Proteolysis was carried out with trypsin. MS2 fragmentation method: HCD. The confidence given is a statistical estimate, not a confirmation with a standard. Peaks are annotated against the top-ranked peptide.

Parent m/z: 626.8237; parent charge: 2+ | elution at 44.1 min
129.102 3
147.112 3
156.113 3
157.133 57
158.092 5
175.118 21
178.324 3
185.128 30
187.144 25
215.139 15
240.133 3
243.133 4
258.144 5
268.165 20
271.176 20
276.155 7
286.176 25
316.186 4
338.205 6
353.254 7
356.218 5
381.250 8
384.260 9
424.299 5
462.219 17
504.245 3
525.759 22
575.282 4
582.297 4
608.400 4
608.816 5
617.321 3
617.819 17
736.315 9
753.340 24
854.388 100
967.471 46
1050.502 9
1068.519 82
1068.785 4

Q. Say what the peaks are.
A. 147.112 -> y1 +K | 276.155 -> y2 +E | 462.219 -> y4 +GE | 753.340 -> y6 +QY | 854.388 -> y7 +T | 967.471 -> y8 +L | 1068.519 -> y9 +T | 185.128 -> b2 +AL | 286.176 -> b3 +T | 129.102 -> y1-H2O | 258.144 -> y2-H2O | 736.315 -> y6-NH3 | 1050.502 -> y9-H2O | 525.759 -> y9-H2O++ | 582.297 -> y10-H2O++ | 268.165 -> b3-H2O | 381.250 -> b4-H2O | 157.133 -> a2 | 617.819 -> precursor-H2O++ | 187.144 -> LT-CO internal | 215.139 -> LT internal | 316.186 -> TLT internal

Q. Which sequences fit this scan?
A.
* ALTLTQYGEEK [confident, 99%]

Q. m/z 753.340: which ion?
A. The ion y6 accounts for m/z 753.340: the last 6 residues (QYGEEK), charge 1+.

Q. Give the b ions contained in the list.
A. b2 and b3.

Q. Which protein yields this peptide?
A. Imidazole glycerol phosphate synthase hisHF (RHTO0S_03e05534g, A0A061AKV9, Rhodotorula toruloides), residues 165 to 175; number of other genes with the same peptide: 2.